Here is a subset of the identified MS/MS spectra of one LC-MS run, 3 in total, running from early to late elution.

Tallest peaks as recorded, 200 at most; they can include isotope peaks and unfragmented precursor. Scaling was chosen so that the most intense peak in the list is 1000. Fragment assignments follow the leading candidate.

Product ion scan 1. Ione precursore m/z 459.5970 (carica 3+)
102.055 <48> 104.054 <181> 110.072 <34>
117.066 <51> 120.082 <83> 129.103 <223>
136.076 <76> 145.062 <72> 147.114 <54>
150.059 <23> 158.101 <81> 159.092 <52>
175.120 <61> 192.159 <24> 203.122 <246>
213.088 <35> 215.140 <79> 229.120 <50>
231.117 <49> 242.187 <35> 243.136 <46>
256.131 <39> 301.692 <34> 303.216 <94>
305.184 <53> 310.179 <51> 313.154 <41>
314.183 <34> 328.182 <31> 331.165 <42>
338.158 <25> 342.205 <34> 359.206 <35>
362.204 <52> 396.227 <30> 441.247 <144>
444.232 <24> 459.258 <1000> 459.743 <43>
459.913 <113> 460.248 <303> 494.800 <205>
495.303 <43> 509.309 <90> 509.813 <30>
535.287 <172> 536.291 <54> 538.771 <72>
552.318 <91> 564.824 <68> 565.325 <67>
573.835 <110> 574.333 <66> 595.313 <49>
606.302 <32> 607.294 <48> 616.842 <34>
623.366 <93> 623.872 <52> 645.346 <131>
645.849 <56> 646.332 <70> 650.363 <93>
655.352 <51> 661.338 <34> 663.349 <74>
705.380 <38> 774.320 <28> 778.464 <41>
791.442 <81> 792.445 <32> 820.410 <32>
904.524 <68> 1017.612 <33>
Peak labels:
147.114,y1
310.179,y2
535.287,y4
663.349,y5
791.442,y6
396.227,y6++
904.524,y7
1017.612,y8
509.309,y8++
573.835,y9++
623.366,y10++
231.117,b2
129.103,y1-H2O
564.824,y9-H2O++
203.122,a2
342.205,internal VEL
102.055,immonium E
104.054,immonium M
136.076,immonium Y
509.813,y8++ 13C
536.291,y4 13C
565.325,y9-H2O++ 13C
574.333,y9++ 13C
623.872,y10++ 13C
792.445,y6 13C
Putative peptide: MVELLKQPQYK
Conf.: confident
PTMs: none
Mass error: +11.5 ppm
Measured neutral mass: 1375.769 Da

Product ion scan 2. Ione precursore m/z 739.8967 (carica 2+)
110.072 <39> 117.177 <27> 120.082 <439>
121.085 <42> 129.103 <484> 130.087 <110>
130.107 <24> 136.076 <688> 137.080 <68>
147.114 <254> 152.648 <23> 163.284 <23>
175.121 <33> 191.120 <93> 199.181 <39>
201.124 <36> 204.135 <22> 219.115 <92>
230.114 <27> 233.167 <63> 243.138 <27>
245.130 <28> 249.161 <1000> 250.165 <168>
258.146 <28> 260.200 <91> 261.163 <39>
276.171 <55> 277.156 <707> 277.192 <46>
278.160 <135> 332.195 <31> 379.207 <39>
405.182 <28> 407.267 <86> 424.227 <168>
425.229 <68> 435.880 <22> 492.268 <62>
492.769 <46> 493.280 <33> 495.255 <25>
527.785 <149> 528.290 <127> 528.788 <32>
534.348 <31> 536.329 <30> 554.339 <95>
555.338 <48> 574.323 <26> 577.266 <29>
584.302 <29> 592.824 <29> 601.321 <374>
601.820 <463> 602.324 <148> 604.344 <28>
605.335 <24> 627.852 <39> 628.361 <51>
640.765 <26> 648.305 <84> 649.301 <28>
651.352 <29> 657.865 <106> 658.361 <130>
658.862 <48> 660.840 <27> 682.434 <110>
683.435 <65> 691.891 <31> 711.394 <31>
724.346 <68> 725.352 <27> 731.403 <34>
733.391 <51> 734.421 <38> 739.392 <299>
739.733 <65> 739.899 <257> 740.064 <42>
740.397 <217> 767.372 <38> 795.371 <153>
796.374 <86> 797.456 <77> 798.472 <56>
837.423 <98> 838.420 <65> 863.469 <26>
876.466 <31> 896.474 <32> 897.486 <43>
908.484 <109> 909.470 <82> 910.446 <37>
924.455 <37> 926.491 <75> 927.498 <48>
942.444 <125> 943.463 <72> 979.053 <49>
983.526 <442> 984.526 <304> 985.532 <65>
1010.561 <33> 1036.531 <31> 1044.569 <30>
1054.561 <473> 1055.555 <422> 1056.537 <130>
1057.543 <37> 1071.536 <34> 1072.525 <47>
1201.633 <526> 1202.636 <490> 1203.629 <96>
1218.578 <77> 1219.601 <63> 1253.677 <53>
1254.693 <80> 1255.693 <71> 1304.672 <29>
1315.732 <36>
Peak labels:
147.114,y1
260.200,y2
407.267,y3
554.339,y4
682.434,y5
797.456,y6
926.491,y7
983.526,y8
492.268,y8++
1054.561,y9
527.785,y9++
1201.633,y10
601.321,y10++
657.865,y11++
277.156,b2
424.227,b3
495.255,b4
924.455,b8
1071.536,b9
1218.578,b10
129.103,y1-H2O
130.087,y1-NH3
536.329,y4-H2O
908.484,y7-H2O
909.470,y7-NH3
249.161,a2
739.392,parent++
191.120,internal FA-CO
219.115,internal FA
233.167,internal LF-CO
261.163,internal LF
276.171,internal KF
405.182,internal FAGE
120.082,immonium F
136.076,immonium Y
121.085,immonium F 13C
130.107,y1-H2O 13C
137.080,immonium Y 13C
250.165,a2 13C
278.160,b2 13C
425.229,b3 13C
492.769,y8++ 13C
528.290,y9++ 13C
528.788,y9++ 13C2
555.338,y4 13C
601.820,y10++ 13C
602.324,y10++ 13C2
658.361,y11++ 13C
658.862,y11++ 13C2
683.435,y5 13C
739.899,parent++ 13C
740.397,parent++ 13C2
927.498,y7 13C
984.526,y8 13C
985.532,y8 13C2
1055.555,y9 13C
1202.636,y10 13C
1203.629,y10 13C2
Putative peptide: YLFAGEDKFFIK with an M+1 precursor
Conf.: confident
PTMs: none
Measured neutral mass: 1477.779 Da (M+1 peak)

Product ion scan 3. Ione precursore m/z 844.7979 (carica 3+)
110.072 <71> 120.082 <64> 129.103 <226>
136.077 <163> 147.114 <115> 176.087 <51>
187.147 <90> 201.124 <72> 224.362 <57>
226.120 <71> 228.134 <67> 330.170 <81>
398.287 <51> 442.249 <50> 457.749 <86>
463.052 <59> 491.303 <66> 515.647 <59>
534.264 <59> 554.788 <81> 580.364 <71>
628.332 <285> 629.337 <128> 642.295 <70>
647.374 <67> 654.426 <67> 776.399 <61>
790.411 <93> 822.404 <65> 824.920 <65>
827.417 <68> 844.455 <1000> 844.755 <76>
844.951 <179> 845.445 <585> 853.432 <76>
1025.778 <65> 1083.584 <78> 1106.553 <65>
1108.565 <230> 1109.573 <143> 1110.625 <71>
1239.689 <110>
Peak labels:
628.332,y6
853.432,y8
1108.565,y11
554.788,y11++
654.426,b6
491.303,b9++
1110.625,b10
1239.689,b11
844.455,parent+++
629.337,y6 13C
1109.573,y11 13C
Putative peptide: VLKDVVVDLEEIAPSAPQPPKESA with an M+1 precursor
Conf.: fairly confident
PTMs: none
Measured neutral mass: 2531.372 Da (M+1 peak)

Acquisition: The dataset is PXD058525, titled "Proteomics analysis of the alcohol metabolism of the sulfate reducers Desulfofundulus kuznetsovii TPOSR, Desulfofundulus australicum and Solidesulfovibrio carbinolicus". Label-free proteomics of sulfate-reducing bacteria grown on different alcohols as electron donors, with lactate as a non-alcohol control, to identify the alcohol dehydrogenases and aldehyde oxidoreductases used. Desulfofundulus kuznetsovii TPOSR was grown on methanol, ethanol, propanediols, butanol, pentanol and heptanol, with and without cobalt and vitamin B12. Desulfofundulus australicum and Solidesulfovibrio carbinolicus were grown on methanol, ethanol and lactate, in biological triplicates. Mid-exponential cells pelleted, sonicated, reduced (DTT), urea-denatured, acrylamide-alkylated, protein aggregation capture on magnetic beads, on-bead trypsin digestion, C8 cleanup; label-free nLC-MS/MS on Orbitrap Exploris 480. Recorded for this sample: material: cells; genotype: wild type; treatment: electron donor: ethanol; dose: 20 mM; medium: sulfate basal medium with cobalt and vitamin B12; time: mid-exponential phase. The digestion used trypsin. Instrument: Orbitrap Exploris 480; fragmentation: HCD.